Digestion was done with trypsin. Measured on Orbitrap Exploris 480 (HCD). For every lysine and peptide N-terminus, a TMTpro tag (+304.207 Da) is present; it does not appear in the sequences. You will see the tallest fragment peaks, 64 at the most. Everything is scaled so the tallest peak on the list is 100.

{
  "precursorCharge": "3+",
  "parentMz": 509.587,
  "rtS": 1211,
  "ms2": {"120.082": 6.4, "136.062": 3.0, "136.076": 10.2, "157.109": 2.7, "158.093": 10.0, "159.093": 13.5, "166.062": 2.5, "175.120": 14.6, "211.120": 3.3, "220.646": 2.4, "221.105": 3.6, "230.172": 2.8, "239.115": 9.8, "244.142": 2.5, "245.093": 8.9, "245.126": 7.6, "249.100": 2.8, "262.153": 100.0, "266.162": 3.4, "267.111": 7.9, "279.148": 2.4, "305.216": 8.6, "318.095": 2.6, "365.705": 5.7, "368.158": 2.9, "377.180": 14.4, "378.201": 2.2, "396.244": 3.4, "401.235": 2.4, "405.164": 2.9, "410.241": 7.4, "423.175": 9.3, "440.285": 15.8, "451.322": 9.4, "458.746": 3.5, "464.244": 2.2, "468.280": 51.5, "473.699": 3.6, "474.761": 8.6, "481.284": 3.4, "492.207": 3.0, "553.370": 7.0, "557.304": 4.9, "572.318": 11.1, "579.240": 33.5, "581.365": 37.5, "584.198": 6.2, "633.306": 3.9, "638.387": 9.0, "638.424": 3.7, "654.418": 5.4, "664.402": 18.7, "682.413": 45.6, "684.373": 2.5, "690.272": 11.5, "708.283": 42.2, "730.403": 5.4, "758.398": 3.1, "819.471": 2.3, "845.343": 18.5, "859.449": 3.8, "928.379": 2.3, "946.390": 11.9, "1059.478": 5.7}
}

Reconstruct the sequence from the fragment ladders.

The neutral mass is 1525.739 Da for the 3+ precursor at m/z 509.587.

The y series is read from the C-terminus and starts from water plus a proton (19.018):
y1 175.120: +156.102 = R
y2 262.153: +87.033 = S
y3 377.180: +115.027 = D
y4 492.207: +115.027 = D
y5 579.240: +87.033 = S
y6 708.283: +129.043 = E
y7 845.343: +137.060 = H
y8 946.390: +101.047 = T
y9 1059.478: +113.088 = L/I
Spacing between the final y ion and MH+: 467.27 = Y with the terminal +304.21

b series, read from the N-terminus, beginning at a proton (1.007):
b1 468.280: +467.273 = Y with the terminal +304.21
b2 581.365: +113.085 = L/I
b3 682.413: +101.048 = T
b4 819.471: +137.058 = H

Calculated mass 1525.733 Da; matched peptide YITHESDDSR. The mass differences alone cannot distinguish L from I.

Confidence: almost certain, 99%
Assignments:
136.08,immonium Y
157.11,y1-H2O
158.09,y1-NH3
175.12,y1
211.12,internal TH-CO
221.11,internal TH-H2O
239.12,internal TH
244.14,y2-H2O
245.13,y2-NH3
249.10,internal HE-H2O
262.15,y2
267.11,internal HE
305.22,tag ion
318.10,internal SDD
368.16,internal THE
377.18,y3
401.24,b4-H2O++
410.24,b4++
423.18,y7++
440.29,a1
468.28,b1
473.70,y8++
474.76,b5++
492.21,y4
553.37,a2
579.24,y5
581.37,b2
633.31,b8++
654.42,a3
664.40,b3-H2O
682.41,b3
690.27,y6-H2O
708.28,y6
819.47,b4
845.34,y7
928.38,y8-H2O
946.39,y8
1059.48,y9